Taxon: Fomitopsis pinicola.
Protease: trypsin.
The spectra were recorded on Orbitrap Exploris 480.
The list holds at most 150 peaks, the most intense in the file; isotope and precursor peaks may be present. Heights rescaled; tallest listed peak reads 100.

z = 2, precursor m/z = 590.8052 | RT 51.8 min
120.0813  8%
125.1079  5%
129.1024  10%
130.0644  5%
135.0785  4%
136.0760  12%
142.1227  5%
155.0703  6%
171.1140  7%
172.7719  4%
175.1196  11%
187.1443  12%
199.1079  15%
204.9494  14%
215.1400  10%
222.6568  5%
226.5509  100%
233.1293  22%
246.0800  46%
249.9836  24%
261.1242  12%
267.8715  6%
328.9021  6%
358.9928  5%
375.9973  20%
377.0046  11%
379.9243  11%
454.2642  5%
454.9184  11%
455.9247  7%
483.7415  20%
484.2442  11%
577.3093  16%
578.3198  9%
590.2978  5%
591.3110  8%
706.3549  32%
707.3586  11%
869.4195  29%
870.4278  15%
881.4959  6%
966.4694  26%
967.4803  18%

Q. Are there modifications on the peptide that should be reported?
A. No.

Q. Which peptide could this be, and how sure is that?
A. LTPYEGMTLR (confidence 99%)

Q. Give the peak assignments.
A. 175.1196: y1, 577.3093: y5, 706.3549: y6, 869.4195: y7, 966.4694: y8, 483.7415: y8 2+, 215.1400: b2, 187.1443: a2, 136.0760: imm Y, 484.2442: y8 2+ isotope, 707.3586: y6 isotope, 870.4278: y7 isotope, 967.4803: y8 isotope